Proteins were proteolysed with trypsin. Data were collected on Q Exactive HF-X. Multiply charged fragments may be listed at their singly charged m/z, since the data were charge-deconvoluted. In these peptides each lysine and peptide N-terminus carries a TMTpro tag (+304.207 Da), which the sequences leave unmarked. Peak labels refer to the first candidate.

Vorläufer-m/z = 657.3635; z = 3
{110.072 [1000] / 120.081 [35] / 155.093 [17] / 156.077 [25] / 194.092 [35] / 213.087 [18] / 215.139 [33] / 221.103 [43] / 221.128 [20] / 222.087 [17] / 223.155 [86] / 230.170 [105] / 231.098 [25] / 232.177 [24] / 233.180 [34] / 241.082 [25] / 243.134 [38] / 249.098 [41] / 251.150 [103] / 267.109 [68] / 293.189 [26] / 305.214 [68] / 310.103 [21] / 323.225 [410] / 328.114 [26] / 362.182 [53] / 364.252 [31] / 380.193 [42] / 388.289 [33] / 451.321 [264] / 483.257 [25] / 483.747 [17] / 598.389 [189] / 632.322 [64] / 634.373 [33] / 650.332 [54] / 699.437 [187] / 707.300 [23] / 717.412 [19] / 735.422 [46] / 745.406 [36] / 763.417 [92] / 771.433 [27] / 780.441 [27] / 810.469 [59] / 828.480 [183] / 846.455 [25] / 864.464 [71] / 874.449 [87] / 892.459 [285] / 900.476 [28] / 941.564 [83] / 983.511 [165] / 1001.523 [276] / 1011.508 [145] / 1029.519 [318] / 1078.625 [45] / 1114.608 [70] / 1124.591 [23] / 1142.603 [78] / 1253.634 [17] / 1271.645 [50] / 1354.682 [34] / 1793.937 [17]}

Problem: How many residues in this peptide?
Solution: Number of residues: 11.

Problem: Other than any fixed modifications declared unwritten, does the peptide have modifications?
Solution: No.

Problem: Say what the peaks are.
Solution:
| m/z | ion |
|---|---|
| 110.072 | immonium H |
| 120.081 | immonium F |
| 213.087 | int ET-H2O |
| 215.139 | int LE-CO |
| 223.155 | int HL-CO |
| 231.098 | int ET |
| 243.134 | int LE |
| 249.098 | int EH-H2O |
| 251.150 | int HL |
| 267.109 | int EH |
| 305.214 | intact tag |
| 362.182 | int LEH-H2O |
| 380.193 | int LEH |
| 451.321 | y1+ |
| 598.389 | y2+ |
| 632.322 | b3-H2O+ |
| 650.332 | b3+ |
| 699.437 | y3+ |
| 735.422 | a4+ |
| 745.406 | b4-H2O+ |
| 763.417 | b4+ |
| 810.469 | y4-H2O+ |
| 828.480 | y4+ |
| 864.464 | a5+ |
| 874.449 | b5-H2O+ |
| 892.459 | b5+ |
| 941.564 | y5+ |
| 1001.523 | a6+ |
| 1011.508 | b6-H2O+ |
| 1029.519 | b6+ |
| 1078.625 | y6+ |
| 1114.608 | a7+ |
| 1124.591 | b7-H2O+ |
| 1142.603 | b7+ |
| 1253.634 | b8-H2O+ |
| 1271.645 | b8+ |
| 1354.682 | b9-H2O+ |

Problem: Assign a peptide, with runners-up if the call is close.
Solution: EESLEHLETFK
Posterior probability: 0.99

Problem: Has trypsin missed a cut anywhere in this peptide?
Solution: The peptide contains none.